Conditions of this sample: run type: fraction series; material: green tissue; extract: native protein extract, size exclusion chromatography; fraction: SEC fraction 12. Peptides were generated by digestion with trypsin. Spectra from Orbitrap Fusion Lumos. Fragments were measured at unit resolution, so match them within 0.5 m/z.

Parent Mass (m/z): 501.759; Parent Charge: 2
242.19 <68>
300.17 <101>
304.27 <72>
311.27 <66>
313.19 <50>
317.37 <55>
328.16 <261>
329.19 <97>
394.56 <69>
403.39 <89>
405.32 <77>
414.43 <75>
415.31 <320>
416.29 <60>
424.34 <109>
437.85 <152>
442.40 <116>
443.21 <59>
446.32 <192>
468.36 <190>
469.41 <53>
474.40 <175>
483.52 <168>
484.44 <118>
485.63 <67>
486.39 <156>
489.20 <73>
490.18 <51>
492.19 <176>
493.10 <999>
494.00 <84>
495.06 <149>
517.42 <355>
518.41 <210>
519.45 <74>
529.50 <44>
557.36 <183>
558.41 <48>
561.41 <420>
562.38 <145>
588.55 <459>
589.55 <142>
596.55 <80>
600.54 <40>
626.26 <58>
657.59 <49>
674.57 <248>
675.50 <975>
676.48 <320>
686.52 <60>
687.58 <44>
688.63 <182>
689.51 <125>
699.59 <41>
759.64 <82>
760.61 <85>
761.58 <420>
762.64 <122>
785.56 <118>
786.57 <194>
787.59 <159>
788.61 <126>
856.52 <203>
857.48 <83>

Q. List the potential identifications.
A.
  [Acetyl]-GDLSAAEVAK (prob. 99%)

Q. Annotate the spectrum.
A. y3 +VAK 317.37, y4 +E 446.32, y5 +A 517.42, y6 +A 588.55, y7 +S 675.50, y8 +L 788.61, b3 +[Acetyl]-GDL 328.16, b4 +S 415.31, b5 +A 486.39, b6 +A 557.36, b7 +E 686.52, b8 +V 785.56, b9 +A 856.52, b3-NH3 311.27, b5-H2O 468.36, a3 300.17, p-H2O^2+ 493.10, b4 isotope 416.29, b5-H2O isotope 469.41, b6 isotope 558.41, y6 isotope 589.55, y7 isotope 676.48, b9 isotope 857.48

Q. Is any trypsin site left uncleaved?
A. No missed cleavages.

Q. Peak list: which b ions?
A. b3, b4, b5, b6, b7, b8 and b9.

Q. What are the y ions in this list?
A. y3, y4, y5, y6, y7 and y8.

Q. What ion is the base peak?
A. m/z: 493.10 | Ion: p-H2O^2+ | Description: the whole peptide after loss of water